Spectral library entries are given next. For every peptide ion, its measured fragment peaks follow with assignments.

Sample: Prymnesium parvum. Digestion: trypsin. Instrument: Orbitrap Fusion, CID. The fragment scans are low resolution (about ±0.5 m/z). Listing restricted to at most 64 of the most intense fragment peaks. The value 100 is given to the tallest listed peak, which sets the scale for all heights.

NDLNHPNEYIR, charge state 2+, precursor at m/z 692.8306
BEGIN PEAKS
1) 244.07, 6
2) 288.25, 7 [y2]
3) 294.18, 5
4) 343.19, 8 [b3]
5) 365.23, 4
6) 399.32, 7
7) 447.16, 7
8) 451.26, 8 [y3]
9) 455.71, 4
10) 457.06, 5
11) 457.36, 4 [b4]
12) 464.69, 5
13) 483.21, 5
14) 503.16, 7
15) 504.23, 6
16) 504.70, 6
17) 520.30, 26
18) 521.73, 11 [y8++]
19) 528.25, 7
20) 538.19, 7
21) 546.32, 10
22) 549.22, 7
23) 561.19, 7
24) 566.22, 19
25) 569.74, 8
26) 577.32, 10 [b5-NH3]
27) 578.31, 34 [y9++]
28) 579.25, 8
29) 583.20, 7
30) 591.79, 5
31) 594.30, 40 [b5]
32) 596.23, 6
33) 596.59, 5
34) 600.15, 14
35) 601.12, 7
36) 628.22, 5
37) 628.57, 4
38) 632.67, 5
39) 640.20, 6
40) 656.34, 5
41) 660.15, 6
42) 660.48, 9
43) 660.86, 6
44) 661.40, 5
45) 664.24, 7
46) 668.18, 5
47) 674.36, 65 [b6-NH3]
48) 675.28, 25 [b6-NH3 isotope]
49) 676.09, 6
50) 683.29, 28
51) 683.74, 31
52) 684.28, 67 [precursor-H2O++]
53) 770.44, 16
54) 771.34, 6
55) 784.38, 27
56) 785.43, 7
57) 791.50, 100 [y6]
58) 792.88, 5
59) 928.47, 27 [y7]
60) 970.53, 5
61) 1036.70, 5
62) 1042.53, 17 [y8]
63) 1140.65, 9
64) 1210.51, 13 [b10]
END PEAKS
Match confidence: confident